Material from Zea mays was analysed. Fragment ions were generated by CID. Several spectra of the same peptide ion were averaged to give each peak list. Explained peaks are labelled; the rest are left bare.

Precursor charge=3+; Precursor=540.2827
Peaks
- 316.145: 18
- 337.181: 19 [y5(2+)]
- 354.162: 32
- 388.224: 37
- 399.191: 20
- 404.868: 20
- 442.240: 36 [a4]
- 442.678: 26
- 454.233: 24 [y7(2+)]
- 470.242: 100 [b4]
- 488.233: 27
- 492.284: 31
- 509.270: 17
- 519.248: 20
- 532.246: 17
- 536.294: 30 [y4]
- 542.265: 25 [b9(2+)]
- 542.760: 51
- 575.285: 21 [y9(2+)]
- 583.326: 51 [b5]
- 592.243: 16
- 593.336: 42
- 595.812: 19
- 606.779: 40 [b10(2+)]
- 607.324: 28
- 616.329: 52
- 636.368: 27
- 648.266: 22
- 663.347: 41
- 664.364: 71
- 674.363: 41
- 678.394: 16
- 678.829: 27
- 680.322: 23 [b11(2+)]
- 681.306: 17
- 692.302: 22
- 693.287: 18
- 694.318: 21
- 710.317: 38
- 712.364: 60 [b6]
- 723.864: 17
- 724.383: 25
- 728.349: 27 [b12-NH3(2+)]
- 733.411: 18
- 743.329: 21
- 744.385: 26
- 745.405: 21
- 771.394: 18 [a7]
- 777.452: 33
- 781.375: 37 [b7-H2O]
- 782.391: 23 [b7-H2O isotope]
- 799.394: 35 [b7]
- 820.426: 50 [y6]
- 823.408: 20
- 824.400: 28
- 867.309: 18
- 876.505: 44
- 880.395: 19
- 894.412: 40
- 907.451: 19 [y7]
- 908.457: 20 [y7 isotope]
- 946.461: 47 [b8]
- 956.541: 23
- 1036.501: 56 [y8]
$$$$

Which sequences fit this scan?
RNQALESFHEFLK 0.99

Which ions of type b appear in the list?
b4, b5, b6, b7, b8, b9, b10 and b11.

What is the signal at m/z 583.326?
The m/z 583.326 peak is b5, meaning the first 5 residues (RNQAL), charge 1+.

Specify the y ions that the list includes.
y4, y5, y6, y7, y8 and y9.